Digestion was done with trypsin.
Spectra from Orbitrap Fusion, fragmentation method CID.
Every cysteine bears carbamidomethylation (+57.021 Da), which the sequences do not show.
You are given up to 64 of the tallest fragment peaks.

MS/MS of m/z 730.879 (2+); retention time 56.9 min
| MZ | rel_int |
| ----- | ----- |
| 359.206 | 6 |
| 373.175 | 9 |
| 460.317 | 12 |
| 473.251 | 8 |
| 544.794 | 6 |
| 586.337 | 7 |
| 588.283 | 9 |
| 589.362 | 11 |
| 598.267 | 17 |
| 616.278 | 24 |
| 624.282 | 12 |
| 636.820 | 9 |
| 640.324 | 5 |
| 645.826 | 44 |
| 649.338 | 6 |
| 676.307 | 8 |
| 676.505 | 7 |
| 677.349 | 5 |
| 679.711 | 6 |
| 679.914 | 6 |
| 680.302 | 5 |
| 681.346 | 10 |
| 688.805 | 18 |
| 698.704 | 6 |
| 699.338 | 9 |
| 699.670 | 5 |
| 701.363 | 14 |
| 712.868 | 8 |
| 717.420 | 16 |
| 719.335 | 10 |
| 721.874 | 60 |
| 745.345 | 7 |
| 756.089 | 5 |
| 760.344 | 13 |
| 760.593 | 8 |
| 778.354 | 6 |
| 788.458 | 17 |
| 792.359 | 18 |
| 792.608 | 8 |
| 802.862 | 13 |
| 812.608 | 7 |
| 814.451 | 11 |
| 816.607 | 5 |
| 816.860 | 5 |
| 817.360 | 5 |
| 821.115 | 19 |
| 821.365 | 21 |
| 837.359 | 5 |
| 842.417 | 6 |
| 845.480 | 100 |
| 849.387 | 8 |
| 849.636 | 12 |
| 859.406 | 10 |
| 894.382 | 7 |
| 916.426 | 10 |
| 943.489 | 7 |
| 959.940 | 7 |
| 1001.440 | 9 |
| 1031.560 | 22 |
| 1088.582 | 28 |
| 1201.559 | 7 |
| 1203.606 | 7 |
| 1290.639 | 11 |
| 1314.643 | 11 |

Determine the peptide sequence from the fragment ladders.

The precursor's neutral mass is 1459.743 Da, given m/z 730.879 and charge 2+.

Reading the y ions from the C-terminus, with water plus a proton (19.018) as the start:
y ion 460.317: +441.299 = an unresolved gap
y ion 589.362: +129.045 = E
y ion 717.420: +128.058 = Q
y ion 788.458: +71.038 = A
y ion 845.480: +57.022 = G
y ion 1031.560: +186.080 = W
y ion 1088.582: +57.022 = G
y ion 1203.606: +115.024 = D
y ion 1290.639: +87.033 = S
Delta mass, final y ion to intact peptide (MH+): 170.11 = a gap that may be A + V, or G + L/I (this step gives no order)

b-ion ladder, read starting at the N-terminus, from a single proton (1.007):
b ion 373.175: +372.168 = perhaps W + W
b ion 616.278: +243.103 = a gap that may be D + K, or D + Q, or E + N, or G + W (this step gives no order)
b ion 1001.440: +385.162 = an unresolved gap
b ion 1201.559: +200.119 = a gap that may be L/I + S, or T + V (this step gives no order)
b ion 1314.643: +113.084 = L/I
From the final b ion to the full peptide (MH+, water subtracted): 128.10 = K

That gives [gap 170.11]SDGWGAQE[gap 200.119]LK; these steps do not settle the rest. I and L are not distinguished.

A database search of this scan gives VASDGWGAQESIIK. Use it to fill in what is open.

The gap of 170.11 is VA, calculated 170.106.
The gap of 200.119 is SI, calculated 200.116.
Total: 1459.731 Da calculated, 1459.743 Da from the precursor.

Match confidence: near certain
Identified fragments:
460.317: y4
589.362: y5
717.420: y6
788.458: y7
845.480: y8
1031.560: y9
1088.582: y10
544.794: y10^2
1203.606: y11
1290.639: y12
645.826: y12^2
681.346: y13^2
373.175: b4
616.278: b6
1001.440: b10
1201.559: b12
1314.643: b13
636.820: y12-H2O^2
598.267: b6-H2O
588.283: a6
721.874: precursor-H2O^2